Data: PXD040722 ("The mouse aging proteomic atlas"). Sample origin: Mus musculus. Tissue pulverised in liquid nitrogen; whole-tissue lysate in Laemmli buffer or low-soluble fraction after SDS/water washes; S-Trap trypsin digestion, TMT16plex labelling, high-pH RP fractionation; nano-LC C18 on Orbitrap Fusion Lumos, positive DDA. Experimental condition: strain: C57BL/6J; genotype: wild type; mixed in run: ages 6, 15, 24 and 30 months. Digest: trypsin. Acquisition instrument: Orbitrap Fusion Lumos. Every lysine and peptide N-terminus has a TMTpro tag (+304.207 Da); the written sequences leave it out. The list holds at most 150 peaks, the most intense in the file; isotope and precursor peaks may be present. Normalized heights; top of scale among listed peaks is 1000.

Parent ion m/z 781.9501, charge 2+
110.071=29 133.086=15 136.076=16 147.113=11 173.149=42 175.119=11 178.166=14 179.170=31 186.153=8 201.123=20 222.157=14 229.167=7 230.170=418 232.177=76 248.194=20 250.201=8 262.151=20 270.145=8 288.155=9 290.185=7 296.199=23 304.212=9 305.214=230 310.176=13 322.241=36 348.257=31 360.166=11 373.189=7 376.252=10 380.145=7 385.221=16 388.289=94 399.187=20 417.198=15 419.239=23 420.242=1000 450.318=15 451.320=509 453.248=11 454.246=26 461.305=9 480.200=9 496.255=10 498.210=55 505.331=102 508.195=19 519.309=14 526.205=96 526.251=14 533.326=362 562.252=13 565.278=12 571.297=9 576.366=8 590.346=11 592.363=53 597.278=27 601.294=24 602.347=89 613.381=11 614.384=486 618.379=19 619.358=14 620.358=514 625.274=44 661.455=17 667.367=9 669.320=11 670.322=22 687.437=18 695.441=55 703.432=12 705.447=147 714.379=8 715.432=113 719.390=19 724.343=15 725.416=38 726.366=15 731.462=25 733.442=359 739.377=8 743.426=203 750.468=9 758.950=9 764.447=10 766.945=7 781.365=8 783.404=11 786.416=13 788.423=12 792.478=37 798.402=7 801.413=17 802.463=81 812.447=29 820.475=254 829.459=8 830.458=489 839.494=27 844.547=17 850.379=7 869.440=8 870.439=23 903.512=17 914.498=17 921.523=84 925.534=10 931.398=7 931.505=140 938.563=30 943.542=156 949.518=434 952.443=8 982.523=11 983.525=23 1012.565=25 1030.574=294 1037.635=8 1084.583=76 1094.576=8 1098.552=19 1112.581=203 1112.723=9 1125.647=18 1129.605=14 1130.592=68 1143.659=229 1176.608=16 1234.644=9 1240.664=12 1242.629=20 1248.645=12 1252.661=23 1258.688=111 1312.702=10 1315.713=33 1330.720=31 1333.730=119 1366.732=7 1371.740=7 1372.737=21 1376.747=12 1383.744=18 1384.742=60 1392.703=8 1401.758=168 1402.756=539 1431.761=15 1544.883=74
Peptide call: DISLSEYK
Match probability: 0.99
Modified residues: only the fixed ones
Molecular formula: C58[13C]14H117N11[15N]4O22
Theoretical neutral mass: 1561.8849 Da
Share of listed intensity explained: 66%
Precursor neutral mass: 1561.886 Da
Residues whose order the peaks leave open: none
Identified fragments: b1 at 420.242; b3 at 620.358; y1 at 451.320; y4 at 830.458; y2 at 614.384; b6 at 949.518; b2 at 533.326; b4 at 733.442; y6 at 1030.574; b5 at 820.475; whole tag at 305.214; y7 at 1143.659; b7 at 1112.581; y3 at 743.426; y5 at 943.542; a4 at 705.447; b6-H2O at 931.505; b4-H2O at 715.432; a2 at 505.331; b3-H2O at 602.347; a6 at 921.523; b5-H2O at 802.463; a7 at 1084.583; a3 at 592.363; y3-H2O at 725.416; a5 at 792.478; y4-H2O at 812.447; y6-H2O at 1012.565; internal IS at 201.123; y7-H2O at 1125.647; Imm-Y at 136.076; internal SLSE at 417.198; y5-H2O at 925.534; internal SLS at 288.155; b7-H2O at 1094.576; internal SLS-H2O at 270.145; internal SEY at 380.145